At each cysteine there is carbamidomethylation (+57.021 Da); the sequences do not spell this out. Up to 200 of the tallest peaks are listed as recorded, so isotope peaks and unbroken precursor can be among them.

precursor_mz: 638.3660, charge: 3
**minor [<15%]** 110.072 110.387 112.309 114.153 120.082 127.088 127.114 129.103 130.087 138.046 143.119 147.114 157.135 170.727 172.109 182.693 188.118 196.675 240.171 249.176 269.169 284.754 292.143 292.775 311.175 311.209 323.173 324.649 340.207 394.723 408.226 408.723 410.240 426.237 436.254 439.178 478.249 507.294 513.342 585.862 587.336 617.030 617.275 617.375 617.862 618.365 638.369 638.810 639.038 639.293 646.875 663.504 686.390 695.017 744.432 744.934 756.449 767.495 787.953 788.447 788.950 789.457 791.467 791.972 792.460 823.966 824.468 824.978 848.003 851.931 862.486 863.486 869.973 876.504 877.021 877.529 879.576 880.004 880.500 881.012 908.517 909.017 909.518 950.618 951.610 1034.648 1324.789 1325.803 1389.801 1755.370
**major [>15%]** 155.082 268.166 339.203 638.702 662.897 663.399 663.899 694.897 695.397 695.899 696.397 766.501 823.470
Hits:
1. PGLASVPGHM(+15.99)ALPRPGVIK: almost certain
Elemental formula: C86H145N25O22S; Protein: Fos-related antigen 2 (FOSL2, P15408); Position in protein: 86-104; Order not fixed by the main ion series: P7-G8, H9-M10, P13-R14, P15-I18
Assignments:
694.897	y13++
695.397	y13++ 13C
695.899	y13++ 13C2
155.082	b2
663.399	y13-CH4SO++ 13C
268.166	b3
662.897	y13-CH4SO++
766.501	y7
638.702	precursor+++ 13C
339.203	b4
663.899	y13-CH4SO++ 13C2
696.397	y13++ 13C3
823.470	y16++
787.953	y15++
638.369	precursor+++
791.467	y16-CH4SO++
909.518	y18++ 13C2
909.017	y18++ 13C
823.966	y16++ 13C
311.209	a4
950.618	y9
617.862	y11++
791.972	y16-CH4SO++ 13C
639.038	precursor+++ 13C2
744.934	y14++ 13C
744.432	y14++
908.517	y18++
824.468	y16++ 13C2
507.294	b6-H2O
269.169	b3 13C
686.390	y13-NH3++
879.576	y8
880.004	y17++
585.862	y11-CH4SO++
426.237	b5
408.226	b5-H2O
130.087	y1-NH3
110.072	immonium H
147.114	y1
1325.803	y13-CH4SO 13C
1324.789	y13-CH4SO
880.500	y17++ 13C
127.088	a2
292.143	int(PGH)
340.207	b4 13C
513.342	y5
240.171	a3
618.365	y11++ 13C
617.030	precursor-CH4SO+++
129.103	y1-H2O
439.178	int(PGHM(+15.99))

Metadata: Source species: Homo sapiens. For these spectra the fragmentation method was HCD.